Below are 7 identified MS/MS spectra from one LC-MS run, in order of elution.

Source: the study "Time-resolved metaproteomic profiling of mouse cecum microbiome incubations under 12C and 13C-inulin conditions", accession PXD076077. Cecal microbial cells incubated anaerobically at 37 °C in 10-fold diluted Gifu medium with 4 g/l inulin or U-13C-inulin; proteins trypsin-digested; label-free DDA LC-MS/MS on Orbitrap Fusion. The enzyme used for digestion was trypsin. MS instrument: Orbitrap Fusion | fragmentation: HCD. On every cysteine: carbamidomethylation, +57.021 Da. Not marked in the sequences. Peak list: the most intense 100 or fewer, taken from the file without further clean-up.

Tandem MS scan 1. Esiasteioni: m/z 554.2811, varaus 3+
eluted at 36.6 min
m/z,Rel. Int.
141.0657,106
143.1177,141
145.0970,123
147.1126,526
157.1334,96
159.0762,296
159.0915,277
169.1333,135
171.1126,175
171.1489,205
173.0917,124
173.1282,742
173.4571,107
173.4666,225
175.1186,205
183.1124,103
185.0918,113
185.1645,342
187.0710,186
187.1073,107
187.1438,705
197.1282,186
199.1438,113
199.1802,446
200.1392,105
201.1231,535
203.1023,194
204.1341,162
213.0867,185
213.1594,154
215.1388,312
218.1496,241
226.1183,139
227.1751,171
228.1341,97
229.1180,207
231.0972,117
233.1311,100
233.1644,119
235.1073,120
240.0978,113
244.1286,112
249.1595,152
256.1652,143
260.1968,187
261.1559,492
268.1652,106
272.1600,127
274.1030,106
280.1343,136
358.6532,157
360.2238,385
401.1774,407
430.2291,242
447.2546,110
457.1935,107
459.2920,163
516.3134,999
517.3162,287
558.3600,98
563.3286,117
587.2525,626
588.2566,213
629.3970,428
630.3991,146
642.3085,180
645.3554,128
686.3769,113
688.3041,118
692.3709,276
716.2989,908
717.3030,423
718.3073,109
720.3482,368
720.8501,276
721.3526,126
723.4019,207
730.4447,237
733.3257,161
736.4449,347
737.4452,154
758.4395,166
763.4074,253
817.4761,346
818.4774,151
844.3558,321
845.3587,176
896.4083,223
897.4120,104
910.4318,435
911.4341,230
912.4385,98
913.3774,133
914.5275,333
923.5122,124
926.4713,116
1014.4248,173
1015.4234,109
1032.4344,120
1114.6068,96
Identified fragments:
m/z 147.1126: y1
m/z 261.1559: y2
m/z 360.2238: y3
m/z 459.2920: y4
m/z 516.3134: y5
m/z 629.3970: y6
m/z 730.4447: y7
m/z 817.4761: y8
m/z 401.1774: b3
m/z 587.2525: b4
m/z 716.2989: b5
m/z 358.6532: b5^2
m/z 844.3558: b6
m/z 1032.4344: b8
m/z 244.1286: y2-17
m/z 913.3774: b7-18
m/z 457.1935: b7-18^2
m/z 1014.4248: b8-18
m/z 642.3085: b11-18^2
m/z 688.3041: a5
m/z 256.1652: GVV internal
m/z 272.1600: TLG internal
m/z 430.2291: QSTL internal
m/z 159.0915: imm. W
m/z 517.3162: y5 iso1
m/z 588.2566: b4 iso1
m/z 630.3991: y6 iso1
m/z 717.3030: b5 iso1
m/z 718.3073: b5 iso2
m/z 818.4774: y8 iso1
m/z 845.3587: b6 iso1
m/z 1015.4234: b8-18 iso1
Putative IDs:
1. REDWEQSTLGVVNK (near certain, 99%)

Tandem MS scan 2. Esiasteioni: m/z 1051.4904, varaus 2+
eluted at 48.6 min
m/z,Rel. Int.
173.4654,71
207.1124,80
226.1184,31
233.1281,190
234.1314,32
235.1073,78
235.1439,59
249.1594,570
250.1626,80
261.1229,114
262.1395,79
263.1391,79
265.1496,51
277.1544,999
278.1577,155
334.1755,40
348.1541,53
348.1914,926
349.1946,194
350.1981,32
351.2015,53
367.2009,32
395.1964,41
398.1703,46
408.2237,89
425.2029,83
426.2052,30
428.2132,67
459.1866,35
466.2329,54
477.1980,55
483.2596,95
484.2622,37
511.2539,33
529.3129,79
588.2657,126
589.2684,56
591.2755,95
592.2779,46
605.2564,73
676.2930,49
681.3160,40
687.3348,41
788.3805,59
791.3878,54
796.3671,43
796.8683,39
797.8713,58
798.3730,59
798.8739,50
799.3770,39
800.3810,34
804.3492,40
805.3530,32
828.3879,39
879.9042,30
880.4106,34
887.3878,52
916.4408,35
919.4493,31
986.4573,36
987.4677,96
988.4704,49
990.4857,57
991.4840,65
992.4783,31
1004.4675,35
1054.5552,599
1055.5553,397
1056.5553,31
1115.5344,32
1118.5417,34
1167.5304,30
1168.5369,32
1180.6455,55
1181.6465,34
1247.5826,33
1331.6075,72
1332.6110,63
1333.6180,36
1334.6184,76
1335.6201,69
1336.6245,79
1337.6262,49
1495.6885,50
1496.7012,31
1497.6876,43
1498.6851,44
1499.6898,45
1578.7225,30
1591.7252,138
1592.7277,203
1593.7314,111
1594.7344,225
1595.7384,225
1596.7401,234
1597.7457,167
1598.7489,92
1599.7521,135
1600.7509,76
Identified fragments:
m/z 262.1395: y2
m/z 425.2029: y3
m/z 588.2657: y4
m/z 687.3348: y5
m/z 788.3805: y6
m/z 916.4408: y7
m/z 1115.5344: y9
m/z 1331.6075: y11
m/z 1591.7252: y13
m/z 796.3671: y13^2
m/z 277.1544: b2
m/z 348.1914: b3
m/z 511.2539: b4
m/z 1168.5369: b10-18
m/z 1497.6876: b13-17
m/z 249.1594: a2
m/z 483.2596: a4
m/z 207.1124: YA-28 internal
m/z 233.1281: YP-28 internal
m/z 235.1073: YA internal
m/z 235.1439: VY-28 internal
m/z 261.1229: YP internal
m/z 263.1391: VY internal
m/z 348.1541: PYS internal
m/z 398.1703: YAY internal
m/z 426.2052: VYY internal
m/z 477.1980: PYSE internal
m/z 605.2564: PYSEQ internal
m/z 676.2930: PYSEQA internal
m/z 234.1314: YP-28 internal iso1
m/z 250.1626: a2 iso1
m/z 278.1577: b2 iso1
m/z 349.1946: b3 iso1
m/z 350.1981: b3 iso2
m/z 484.2622: a4 iso1
m/z 589.2684: y4 iso1
m/z 796.8683: y13^2 iso1
m/z 1332.6110: y11 iso1
m/z 1333.6180: y11 iso2
m/z 1498.6851: b13-17 iso1
m/z 1499.6898: b13-17 iso2
m/z 1592.7277: y13 iso1
m/z 1593.7314: y13 iso2
Putative IDs:
1. LYAYPYSEQAQTVYYDK (near certain, 99%)

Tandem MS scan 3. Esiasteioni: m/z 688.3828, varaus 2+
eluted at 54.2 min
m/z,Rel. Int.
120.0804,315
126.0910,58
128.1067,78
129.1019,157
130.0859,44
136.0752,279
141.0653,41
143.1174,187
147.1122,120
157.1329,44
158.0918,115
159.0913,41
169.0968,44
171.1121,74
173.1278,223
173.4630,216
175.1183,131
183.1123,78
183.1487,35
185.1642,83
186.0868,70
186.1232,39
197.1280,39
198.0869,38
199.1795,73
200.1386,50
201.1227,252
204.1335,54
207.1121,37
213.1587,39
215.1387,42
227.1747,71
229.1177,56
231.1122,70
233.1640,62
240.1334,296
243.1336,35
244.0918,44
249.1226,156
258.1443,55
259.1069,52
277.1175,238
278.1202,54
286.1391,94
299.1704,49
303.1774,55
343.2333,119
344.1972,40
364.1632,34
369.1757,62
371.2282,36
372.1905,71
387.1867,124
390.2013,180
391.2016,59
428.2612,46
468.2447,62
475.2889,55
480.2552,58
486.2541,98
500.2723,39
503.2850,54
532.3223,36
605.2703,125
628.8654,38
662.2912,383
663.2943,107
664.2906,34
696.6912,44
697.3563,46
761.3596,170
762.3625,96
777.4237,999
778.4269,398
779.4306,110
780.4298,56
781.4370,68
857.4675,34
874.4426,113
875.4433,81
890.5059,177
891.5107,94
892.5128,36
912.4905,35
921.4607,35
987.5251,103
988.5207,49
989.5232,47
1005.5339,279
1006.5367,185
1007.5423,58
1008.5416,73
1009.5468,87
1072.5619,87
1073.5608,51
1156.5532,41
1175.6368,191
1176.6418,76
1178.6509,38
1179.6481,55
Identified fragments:
m/z 175.1183: y1
m/z 303.1774: y3
m/z 777.4237: y7
m/z 890.5059: y8
m/z 1005.5339: y9
m/z 1175.6368: y11
m/z 201.1227: b2
m/z 258.1443: b3
m/z 371.2282: b4
m/z 486.2541: b5
m/z 158.0918: y1-17
m/z 987.5251: y9-18
m/z 183.1123: b2-18
m/z 240.1334: b3-18
m/z 468.2447: b5-18
m/z 173.1278: a2
m/z 343.2333: a4
m/z 286.1391: GID internal
m/z 387.1867: TGID internal
m/z 136.0752: imm. Y
m/z 778.4269: y7 iso1
m/z 779.4306: y7 iso2
m/z 780.4298: y7 iso3
m/z 891.5107: y8 iso1
m/z 892.5128: y8 iso2
m/z 988.5207: y9-18 iso1
m/z 989.5232: y9-18 iso2
m/z 1006.5367: y9 iso1
m/z 1007.5423: y9 iso2
m/z 1008.5416: y9 iso3
m/z 1176.6418: y11 iso1
Putative IDs:
1. VTGIDIPYTIGAR (near certain, 99%)

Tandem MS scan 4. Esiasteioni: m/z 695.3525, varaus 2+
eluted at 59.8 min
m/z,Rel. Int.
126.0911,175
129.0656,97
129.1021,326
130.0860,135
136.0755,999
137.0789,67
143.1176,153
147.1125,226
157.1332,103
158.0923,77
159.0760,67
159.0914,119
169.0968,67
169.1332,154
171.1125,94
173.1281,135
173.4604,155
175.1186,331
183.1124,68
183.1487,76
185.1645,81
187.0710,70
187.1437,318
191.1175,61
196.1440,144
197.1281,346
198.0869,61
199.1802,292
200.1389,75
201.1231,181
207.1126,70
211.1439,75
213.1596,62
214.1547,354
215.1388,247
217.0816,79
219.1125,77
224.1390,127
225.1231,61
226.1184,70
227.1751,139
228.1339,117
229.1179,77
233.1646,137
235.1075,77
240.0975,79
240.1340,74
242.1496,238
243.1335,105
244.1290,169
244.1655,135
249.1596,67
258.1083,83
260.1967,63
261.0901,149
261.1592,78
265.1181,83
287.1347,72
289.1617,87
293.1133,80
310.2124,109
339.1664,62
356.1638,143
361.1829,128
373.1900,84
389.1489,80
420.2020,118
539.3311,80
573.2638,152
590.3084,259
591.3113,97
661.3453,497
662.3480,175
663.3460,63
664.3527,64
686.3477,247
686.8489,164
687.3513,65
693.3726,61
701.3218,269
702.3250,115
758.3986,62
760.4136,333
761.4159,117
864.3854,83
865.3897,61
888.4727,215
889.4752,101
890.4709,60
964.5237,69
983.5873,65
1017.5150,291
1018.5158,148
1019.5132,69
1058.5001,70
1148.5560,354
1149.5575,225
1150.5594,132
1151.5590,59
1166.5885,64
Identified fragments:
m/z 175.1186: y1
m/z 289.1617: y3
m/z 420.2020: y4
m/z 590.3084: y6
m/z 661.3453: y7
m/z 760.4136: y8
m/z 888.4727: y9
m/z 1017.5150: y10
m/z 1148.5560: y11
m/z 242.1496: b2
m/z 373.1900: b3
m/z 158.0923: y1-17
m/z 224.1390: b2-18
m/z 225.1231: b2-17
m/z 356.1638: b3-17
m/z 214.1547: a2
m/z 686.3477: prec-18^2
m/z 228.1339: VAG internal
m/z 389.1489: MEQ internal
m/z 591.3113: y6 iso1
m/z 662.3480: y7 iso1
m/z 663.3460: y7 iso2
m/z 686.8489: prec-18^2 iso1
m/z 687.3513: prec-18^2 iso2
m/z 761.4159: y8 iso1
m/z 889.4752: y9 iso1
m/z 890.4709: y9 iso2
m/z 1018.5158: y10 iso1
m/z 1019.5132: y10 iso2
m/z 1149.5575: y11 iso1
m/z 1150.5594: y11 iso2
m/z 1151.5590: y11 iso3
Putative IDs:
1. QLMEQVAGLMGGR (near certain, 99%)

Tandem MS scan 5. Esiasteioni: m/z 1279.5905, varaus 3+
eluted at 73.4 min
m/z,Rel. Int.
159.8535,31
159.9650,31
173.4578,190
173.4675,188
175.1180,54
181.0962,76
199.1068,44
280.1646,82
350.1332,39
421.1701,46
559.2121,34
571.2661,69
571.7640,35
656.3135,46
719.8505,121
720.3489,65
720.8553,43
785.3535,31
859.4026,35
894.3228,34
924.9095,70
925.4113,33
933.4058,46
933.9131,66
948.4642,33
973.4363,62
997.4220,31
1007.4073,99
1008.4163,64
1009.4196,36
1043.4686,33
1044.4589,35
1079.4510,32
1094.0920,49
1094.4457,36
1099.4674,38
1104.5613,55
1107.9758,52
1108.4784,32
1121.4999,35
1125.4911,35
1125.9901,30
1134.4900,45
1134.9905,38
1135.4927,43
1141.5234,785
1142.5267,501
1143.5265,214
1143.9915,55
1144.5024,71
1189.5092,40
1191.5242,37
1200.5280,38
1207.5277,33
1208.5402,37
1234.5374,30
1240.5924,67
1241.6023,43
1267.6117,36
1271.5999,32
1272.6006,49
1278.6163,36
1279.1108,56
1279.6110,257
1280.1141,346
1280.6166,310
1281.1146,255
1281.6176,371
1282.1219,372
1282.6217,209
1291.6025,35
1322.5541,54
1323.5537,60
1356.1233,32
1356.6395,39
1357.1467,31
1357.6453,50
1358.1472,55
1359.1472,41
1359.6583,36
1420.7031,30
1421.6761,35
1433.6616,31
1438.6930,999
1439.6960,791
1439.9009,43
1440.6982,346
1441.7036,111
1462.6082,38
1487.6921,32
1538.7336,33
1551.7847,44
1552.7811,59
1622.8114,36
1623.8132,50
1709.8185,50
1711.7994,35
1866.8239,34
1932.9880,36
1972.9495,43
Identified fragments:
m/z 175.1180: y1
m/z 656.3135: y6
m/z 785.3535: y7
m/z 973.4363: y9
m/z 1141.5234: y11
m/z 571.2661: y11^2
m/z 1240.5924: y12
m/z 1438.6930: y14
m/z 719.8505: y14^2
m/z 1551.7847: y15
m/z 1622.8114: y16
m/z 559.2121: b4
m/z 894.3228: b7
m/z 1007.4073: b8
m/z 1094.4457: b9
m/z 1207.5277: b10
m/z 1322.5541: b11
m/z 933.4058: b17^2
m/z 1107.9758: b20^2
m/z 1421.6761: y14-17
m/z 1189.5092: b10-18
m/z 1462.6082: b13-18
m/z 1099.4674: b20-17^2
m/z 1134.4900: b21-18^2
m/z 1191.5242: b22-17^2
m/z 181.0962: PT-18 internal
m/z 199.1068: PT internal
m/z 350.1332: YGE internal
m/z 421.1701: YGEA internal
m/z 571.7640: y11^2 iso1
m/z 720.3489: y14^2 iso1
m/z 720.8553: y14^2 iso2
m/z 933.9131: b17^2 iso1
m/z 1008.4163: b8 iso1
m/z 1009.4196: b8 iso2
m/z 1108.4784: b20^2 iso1
m/z 1134.9905: b21-18^2 iso1
m/z 1135.4927: b21-18^2 iso2
m/z 1142.5267: y11 iso1
m/z 1143.5265: y11 iso2
m/z 1208.5402: b10 iso1
m/z 1241.6023: y12 iso1
m/z 1323.5537: b11 iso1
m/z 1439.6960: y14 iso1
m/z 1440.6982: y14 iso2
m/z 1441.7036: y14 iso3
m/z 1552.7811: y15 iso1
m/z 1623.8132: y16 iso1
Putative IDs:
1. EYHEGDYISLDGTTGNIYGEALPTVPASTEGGYFGR (near certain, 99%)

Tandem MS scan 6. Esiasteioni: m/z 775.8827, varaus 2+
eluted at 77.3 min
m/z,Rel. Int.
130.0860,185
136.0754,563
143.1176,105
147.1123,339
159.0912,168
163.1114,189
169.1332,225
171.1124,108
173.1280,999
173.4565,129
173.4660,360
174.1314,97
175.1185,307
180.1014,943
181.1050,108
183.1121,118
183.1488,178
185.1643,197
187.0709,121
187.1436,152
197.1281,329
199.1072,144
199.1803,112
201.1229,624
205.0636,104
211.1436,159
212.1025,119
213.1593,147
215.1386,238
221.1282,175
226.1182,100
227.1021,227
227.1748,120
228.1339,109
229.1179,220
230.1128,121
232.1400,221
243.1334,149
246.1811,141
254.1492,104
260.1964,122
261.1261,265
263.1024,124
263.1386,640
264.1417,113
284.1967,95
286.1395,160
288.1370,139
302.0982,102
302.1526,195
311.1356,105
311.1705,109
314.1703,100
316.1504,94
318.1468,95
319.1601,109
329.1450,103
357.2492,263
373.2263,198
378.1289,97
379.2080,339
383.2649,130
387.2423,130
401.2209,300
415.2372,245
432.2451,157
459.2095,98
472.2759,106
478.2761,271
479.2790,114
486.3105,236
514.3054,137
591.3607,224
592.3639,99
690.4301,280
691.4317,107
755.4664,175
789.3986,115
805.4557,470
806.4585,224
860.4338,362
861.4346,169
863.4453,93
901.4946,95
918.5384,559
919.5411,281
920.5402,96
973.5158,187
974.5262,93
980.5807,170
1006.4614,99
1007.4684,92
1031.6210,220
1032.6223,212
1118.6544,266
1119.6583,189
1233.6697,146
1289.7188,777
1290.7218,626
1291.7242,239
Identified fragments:
m/z 147.1123: y1
m/z 246.1811: y2
m/z 432.2451: y4
m/z 789.3986: y7
m/z 860.4338: y8
m/z 973.5158: y9
m/z 201.1229: b2
m/z 316.1504: b3
m/z 130.0860: y1-17
m/z 183.1121: b2-18
m/z 173.1280: a2
m/z 174.1314: a2 iso1
m/z 861.4346: y8 iso1
m/z 974.5262: y9 iso1
Putative IDs:
1. SLDDFIAEIDADVK (near certain, 99%)
Looks chimeric with: LM(+15.99)GNSLLDVIVFGR, 2+, precursor 775.42. Ions: y1 175.1185, y2 232.1400, b2 261.1261, b3 318.1468, y3 379.2080, y4 478.2761, y5 591.3607, y6 690.4301, y7 805.4557, y8 918.5384, y9 1031.6210, y10 1118.6544, y12 1289.7188

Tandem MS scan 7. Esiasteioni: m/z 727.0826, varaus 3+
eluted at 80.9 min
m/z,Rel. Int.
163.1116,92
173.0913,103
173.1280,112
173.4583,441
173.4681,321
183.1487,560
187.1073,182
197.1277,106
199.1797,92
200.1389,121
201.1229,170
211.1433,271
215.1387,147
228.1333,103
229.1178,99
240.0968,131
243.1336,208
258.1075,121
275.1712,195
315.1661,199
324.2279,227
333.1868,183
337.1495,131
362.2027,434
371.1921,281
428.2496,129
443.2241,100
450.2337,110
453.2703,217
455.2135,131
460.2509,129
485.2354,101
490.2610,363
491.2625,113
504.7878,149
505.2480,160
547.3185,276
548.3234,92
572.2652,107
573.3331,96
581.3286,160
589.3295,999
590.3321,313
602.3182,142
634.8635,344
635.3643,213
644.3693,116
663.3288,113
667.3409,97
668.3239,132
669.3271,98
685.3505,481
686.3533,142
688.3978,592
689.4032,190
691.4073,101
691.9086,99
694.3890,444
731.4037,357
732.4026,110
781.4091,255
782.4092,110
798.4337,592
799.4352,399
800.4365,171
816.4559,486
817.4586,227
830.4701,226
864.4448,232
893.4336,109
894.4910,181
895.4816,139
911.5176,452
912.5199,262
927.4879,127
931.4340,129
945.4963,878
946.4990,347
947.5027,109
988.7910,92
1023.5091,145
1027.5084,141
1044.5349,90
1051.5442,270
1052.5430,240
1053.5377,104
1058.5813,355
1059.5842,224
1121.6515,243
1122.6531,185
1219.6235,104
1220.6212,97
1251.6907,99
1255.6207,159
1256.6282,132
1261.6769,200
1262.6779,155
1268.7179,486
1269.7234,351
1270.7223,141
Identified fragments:
m/z 275.1712: y3
m/z 362.2027: y4
m/z 490.2610: y5
m/z 589.3295: y6
m/z 688.3978: y7
m/z 816.4559: y8
m/z 945.4963: y9
m/z 1058.5813: y10
m/z 1268.7179: y12
m/z 634.8635: y12^2
m/z 691.4073: y13^2
m/z 201.1229: b2
m/z 315.1661: b3
m/z 428.2496: b4
m/z 685.3505: b6
m/z 798.4337: b7
m/z 911.5176: b8
m/z 1121.6515: b10
m/z 200.1389: y2-18
m/z 173.0913: y4-17^2
m/z 927.4879: y9-18
m/z 1251.6907: y12-17
m/z 667.3409: b6-18
m/z 668.3239: b6-17
m/z 781.4091: b7-17
m/z 894.4910: b8-17
m/z 173.1280: a2
m/z 183.1487: LP-28 internal
m/z 211.1433: LP internal
m/z 215.1387: EI-28 internal
m/z 228.1333: NI internal
m/z 240.0968: QE-18 internal
m/z 243.1336: EI internal
m/z 258.1075: QE internal
m/z 324.2279: ILP internal
m/z 371.1921: IQE internal
m/z 443.2241: SNIQ internal
m/z 453.2703: EILP internal
m/z 485.2354: NIQE internal
m/z 581.3286: PLLEQ internal
m/z 491.2625: y5 iso1
m/z 590.3321: y6 iso1
m/z 635.3643: y12^2 iso1
m/z 669.3271: b6-17 iso1
m/z 686.3533: b6 iso1
m/z 689.4032: y7 iso1
m/z 691.9086: y13^2 iso1
m/z 782.4092: b7-17 iso1
m/z 799.4352: b7 iso1
m/z 800.4365: b7 iso2
m/z 817.4586: y8 iso1
m/z 912.5199: b8 iso1
m/z 946.4990: y9 iso1
m/z 947.5027: y9 iso2
m/z 1059.5842: y10 iso1
m/z 1122.6531: b10 iso1
m/z 1269.7234: y12 iso1
m/z 1270.7223: y12 iso2
Putative IDs:
1. ISNIQEILPLLEQVVQSGAK (near certain, 99%)